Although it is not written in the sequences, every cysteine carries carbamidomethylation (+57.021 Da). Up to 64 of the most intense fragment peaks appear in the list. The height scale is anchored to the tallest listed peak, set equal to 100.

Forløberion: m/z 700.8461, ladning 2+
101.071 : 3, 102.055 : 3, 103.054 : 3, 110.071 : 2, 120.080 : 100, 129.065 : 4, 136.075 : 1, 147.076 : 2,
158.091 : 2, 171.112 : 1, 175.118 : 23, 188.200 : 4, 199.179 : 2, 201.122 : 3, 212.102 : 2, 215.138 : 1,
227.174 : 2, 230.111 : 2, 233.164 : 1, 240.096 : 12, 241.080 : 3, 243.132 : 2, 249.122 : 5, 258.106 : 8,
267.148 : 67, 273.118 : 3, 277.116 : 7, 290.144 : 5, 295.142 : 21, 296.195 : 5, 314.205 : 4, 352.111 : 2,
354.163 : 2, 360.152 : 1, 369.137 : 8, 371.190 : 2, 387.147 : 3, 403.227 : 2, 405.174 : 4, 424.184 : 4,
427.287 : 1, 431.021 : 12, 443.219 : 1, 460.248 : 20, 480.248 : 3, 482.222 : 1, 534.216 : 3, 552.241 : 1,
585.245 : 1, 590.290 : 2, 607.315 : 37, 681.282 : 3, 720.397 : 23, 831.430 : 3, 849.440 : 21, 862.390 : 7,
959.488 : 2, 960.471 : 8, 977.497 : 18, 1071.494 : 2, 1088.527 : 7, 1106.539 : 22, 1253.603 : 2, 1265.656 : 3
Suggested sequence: FFEQEIFGLDR
Chance of being right: 99%
Error: +0.3 ppm | Intensity explained: 87%
Explained peaks: imm(F) 120.080, a2 267.148, y5 607.315, y1 175.118, y6 720.397, y9 1106.539, b2 295.142, y7 849.440, y4 460.248, y8 977.497, EQ-H2O internal 240.096, EQ internal 258.106, EQE-H2O internal 369.137, y8-NH3 960.471, FE internal 277.116, y9-H2O 1088.527, y2 290.144, FE-CO internal 249.122, b3 424.184, FEQ internal 405.174, EQE internal 387.147, y8-H2O++ 480.248, imm(Q) 101.071, imm(E) 102.055, FEQE internal 534.216, y7-H2O 831.430, y2-NH3 273.118, b5 681.282, y5-NH3 590.290, QEI internal 371.190, y1-NH3 158.091, y10 1253.603, EI internal 243.132, y3 403.227, EQ-CO internal 230.111, y8-H2O 959.488, y4-NH3 443.219, b4 552.241, GL internal 171.112, EI-CO internal 215.138

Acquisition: Cleavage enzyme: trypsin. The peptides were measured on Q Exactive. The peak lists were processed by MaxQuant, which moves fragments of known charge to their 1+ m/z.